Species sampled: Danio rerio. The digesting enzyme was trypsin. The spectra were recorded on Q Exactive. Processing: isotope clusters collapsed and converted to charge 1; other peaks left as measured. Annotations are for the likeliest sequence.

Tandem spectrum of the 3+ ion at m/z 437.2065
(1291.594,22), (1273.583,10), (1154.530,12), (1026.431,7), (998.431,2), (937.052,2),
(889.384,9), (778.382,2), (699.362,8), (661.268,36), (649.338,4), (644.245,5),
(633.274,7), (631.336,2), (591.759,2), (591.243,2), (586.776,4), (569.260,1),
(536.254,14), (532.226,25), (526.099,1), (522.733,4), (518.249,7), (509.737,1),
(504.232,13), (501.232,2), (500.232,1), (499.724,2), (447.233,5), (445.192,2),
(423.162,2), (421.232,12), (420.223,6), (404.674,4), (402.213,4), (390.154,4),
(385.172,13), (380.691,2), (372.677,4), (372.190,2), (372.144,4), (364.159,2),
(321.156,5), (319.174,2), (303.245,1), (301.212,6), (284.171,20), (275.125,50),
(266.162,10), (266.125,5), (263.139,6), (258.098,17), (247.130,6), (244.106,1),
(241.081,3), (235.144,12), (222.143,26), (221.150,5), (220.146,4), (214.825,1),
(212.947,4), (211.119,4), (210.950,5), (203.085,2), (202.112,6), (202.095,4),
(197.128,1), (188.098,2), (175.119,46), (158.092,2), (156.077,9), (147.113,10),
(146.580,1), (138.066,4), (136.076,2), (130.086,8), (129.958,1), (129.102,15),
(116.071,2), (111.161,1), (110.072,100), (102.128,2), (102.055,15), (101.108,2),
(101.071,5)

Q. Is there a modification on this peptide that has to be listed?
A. No, none to report.

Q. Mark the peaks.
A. 147.11 -> y1, 284.17 -> y2, 421.23 -> y3, 211.12 -> y3++, 536.25 -> y4, 649.34 -> y5, 778.38 -> y6, 518.25 -> y8++, 586.78 -> y9++, 275.13 -> b2, 138.07 -> b2++, 202.10 -> b3++, 532.23 -> b4, 661.27 -> b5, 889.38 -> b7, 445.19 -> b7++, 1026.43 -> b8, 129.10 -> y1-H2O, 130.09 -> y1-NH3, 266.16 -> y2-H2O, 631.34 -> y5-H2O, 380.69 -> y6-H2O++, 509.74 -> y8-NH3++, 1154.53 -> y9-H2O, 385.17 -> b3-H2O, 644.25 -> b5-NH3, 247.13 -> a2, 504.23 -> a4, 633.27 -> a5, 266.13 -> int(HQ), 390.15 -> int(DHH), 500.23 -> int(QEEI), 101.07 -> immonium Q, 101.11 -> immonium K, 102.06 -> immonium E, 110.07 -> immonium H

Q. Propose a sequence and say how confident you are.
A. HHQEEIDHHK, 99%

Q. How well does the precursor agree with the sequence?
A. The calculated m/z equals 437.2059; accordingly, the error equals +1.3 ppm.

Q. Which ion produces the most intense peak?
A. The ion observed at m/z 110.072 is immonium H. It represents the immonium ion of histidine.

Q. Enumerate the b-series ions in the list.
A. b2, b3, b4, b5, b7 and b8.

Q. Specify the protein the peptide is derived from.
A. ATPase inhibitor B, mitochondrial (atp5if1b, Q1LYB6), residues 74 to 83.